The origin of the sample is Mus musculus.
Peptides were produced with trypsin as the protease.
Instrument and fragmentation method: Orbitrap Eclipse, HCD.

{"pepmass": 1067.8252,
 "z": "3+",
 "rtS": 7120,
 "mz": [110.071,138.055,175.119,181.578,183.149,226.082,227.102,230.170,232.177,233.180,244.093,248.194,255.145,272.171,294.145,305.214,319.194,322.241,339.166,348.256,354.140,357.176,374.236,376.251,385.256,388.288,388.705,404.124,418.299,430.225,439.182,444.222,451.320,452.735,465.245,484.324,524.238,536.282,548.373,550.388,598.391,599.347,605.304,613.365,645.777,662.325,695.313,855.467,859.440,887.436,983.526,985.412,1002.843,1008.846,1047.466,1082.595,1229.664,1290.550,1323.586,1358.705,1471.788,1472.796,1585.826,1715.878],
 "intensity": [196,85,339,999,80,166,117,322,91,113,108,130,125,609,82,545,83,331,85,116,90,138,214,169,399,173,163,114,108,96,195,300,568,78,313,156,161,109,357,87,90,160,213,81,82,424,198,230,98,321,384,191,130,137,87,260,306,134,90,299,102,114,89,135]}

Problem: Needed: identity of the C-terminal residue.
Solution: It is arginine (R).

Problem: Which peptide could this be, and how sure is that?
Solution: [TMTpro]-C[Carbamidomethyl]AS[Phospho]GPQC[Carbamidomethyl]ENVENLEFVQNQEVLPR
Reliability: 99%

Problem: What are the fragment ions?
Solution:
y1: 175.119
y2: 272.171
y3: 385.256
y4: 484.324
y5: 613.365
y7: 855.467
y8: 983.526
y9: 1082.595
y10: 1229.664
y11: 1358.705
y12: 1471.788
y13: 1585.826
b1: 465.245
b2: 536.282
b6: 985.412
y2-NH3: 255.145
b3-H3PO4: 605.304
b4-H3PO4: 662.325
b6-H3PO4: 887.436
b7-H3PO4: 1047.466
b9-H3PO4: 1290.550
int(ENL-H2O): 339.166
int(ENL): 357.176
int(C[Carbamidomethyl]EN): 404.124
cleaved tag: 305.214
y12 13C: 1472.796

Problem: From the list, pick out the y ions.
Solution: y1, y2, y3, y4, y5, y7, y8, y9, y10, y11, y12 and y13.

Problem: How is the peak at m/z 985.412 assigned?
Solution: m/z 985.412 is due to b6, that is, the first 6 residues (CASGPQ), charge 1+.